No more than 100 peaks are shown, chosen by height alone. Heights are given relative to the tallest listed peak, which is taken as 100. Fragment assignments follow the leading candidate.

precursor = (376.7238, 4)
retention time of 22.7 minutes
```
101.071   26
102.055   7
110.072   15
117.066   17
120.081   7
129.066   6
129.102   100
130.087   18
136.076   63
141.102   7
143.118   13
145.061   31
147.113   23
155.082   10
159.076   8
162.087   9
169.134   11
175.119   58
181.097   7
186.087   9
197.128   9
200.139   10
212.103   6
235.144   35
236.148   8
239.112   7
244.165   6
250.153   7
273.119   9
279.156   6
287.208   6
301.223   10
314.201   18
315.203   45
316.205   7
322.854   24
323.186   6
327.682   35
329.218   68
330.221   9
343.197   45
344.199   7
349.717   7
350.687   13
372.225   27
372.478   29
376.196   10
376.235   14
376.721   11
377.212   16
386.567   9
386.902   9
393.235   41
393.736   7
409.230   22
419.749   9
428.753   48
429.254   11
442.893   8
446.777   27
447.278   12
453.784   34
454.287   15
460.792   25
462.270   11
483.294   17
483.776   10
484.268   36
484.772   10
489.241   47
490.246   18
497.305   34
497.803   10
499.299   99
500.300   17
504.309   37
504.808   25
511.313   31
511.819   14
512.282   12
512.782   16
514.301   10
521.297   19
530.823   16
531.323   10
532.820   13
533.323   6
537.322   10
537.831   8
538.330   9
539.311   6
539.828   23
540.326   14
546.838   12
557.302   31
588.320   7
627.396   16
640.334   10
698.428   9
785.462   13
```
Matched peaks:
y1+ +R 175.119
y4+ +PVQ 499.299
y4++ 250.153
y5+ +K 627.396
y5++ 314.201
parent-H2O++++ 372.225
parent++++ 376.721
immonium Q 101.071
immonium Y 136.076
parent-H2O++++ isotope 372.478
y4+ isotope 500.300
Assignment: VTLYGLMVKPVQR
How sure: confident, 98%
PTMs: none
Chemical formula: C69H118N18O17S
Calculated monoisotopic mass: 1502.8643 Da
Precursor mass error: +1.2 ppm
Intensity explained: 19%
Bond coverage: 3 of 12
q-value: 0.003
Protein: Rho guanine nucleotide exchange factor 10-like protein (Arhgef10l, A2AWP8)
Position in protein: 447-459
Organism: Mus musculus
Neutral mass: 1502.866 Da
Order not shown by the fragments: V1-V8, P10-Q12

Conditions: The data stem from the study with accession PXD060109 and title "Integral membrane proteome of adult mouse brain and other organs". Derived from Mus musculus. The sample: genotype: wild type; material: spleen; extract: integral membrane fraction (carbonate-extracted); time: adult. The sample was digested using trypsin.